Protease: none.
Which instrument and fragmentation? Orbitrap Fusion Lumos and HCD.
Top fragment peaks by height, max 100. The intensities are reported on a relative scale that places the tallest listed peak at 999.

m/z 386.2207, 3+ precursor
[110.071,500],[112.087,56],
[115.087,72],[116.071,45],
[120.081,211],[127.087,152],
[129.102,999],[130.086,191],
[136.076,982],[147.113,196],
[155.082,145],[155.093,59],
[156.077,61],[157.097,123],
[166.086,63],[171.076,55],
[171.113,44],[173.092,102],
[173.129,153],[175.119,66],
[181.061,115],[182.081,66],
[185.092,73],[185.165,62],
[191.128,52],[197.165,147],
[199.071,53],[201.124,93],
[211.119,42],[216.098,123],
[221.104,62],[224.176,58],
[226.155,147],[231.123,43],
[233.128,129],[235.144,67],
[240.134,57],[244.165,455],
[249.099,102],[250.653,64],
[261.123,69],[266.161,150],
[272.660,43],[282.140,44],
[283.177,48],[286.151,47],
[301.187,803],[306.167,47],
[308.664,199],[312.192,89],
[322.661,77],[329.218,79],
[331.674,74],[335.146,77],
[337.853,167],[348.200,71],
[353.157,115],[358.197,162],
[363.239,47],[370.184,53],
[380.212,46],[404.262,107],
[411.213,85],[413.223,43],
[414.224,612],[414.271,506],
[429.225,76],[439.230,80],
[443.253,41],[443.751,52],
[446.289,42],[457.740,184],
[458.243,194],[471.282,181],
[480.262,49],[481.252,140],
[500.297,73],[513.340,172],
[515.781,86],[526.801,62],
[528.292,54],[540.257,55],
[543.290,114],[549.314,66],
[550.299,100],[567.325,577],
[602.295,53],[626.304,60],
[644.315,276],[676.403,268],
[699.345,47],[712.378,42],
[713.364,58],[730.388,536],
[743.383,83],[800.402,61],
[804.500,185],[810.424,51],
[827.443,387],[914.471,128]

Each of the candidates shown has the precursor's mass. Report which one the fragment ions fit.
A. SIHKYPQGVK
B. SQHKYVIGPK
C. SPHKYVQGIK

It is B, SQHKYVIGPK.

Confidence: high
Annotation:
110.071: H immonium
129.102: y1-H2O
130.086: y1-NH3
136.076: Y immonium
147.113: y1
199.071: b2-NH3
216.098: b2
226.155: y2-H2O
244.165: y2
283.177: y3-H2O
301.187: y3
322.661: b5^2
335.146: b3-H2O
353.157: b3
414.271: y4
429.225: internal-HKY
471.282: y8^2
481.252: b4
513.340: y5
526.801: y9-NH3^2
528.292: internal-HKYV
626.304: b5-H2O
644.315: b5
676.403: y6
743.383: b6
804.500: y7
Looks chimeric with: KISPYYRTK, 3+, precursor 385.89. Ions: b3 329.218, y3 404.262, y4 567.325, y5 730.388, y6 827.443, y7 914.471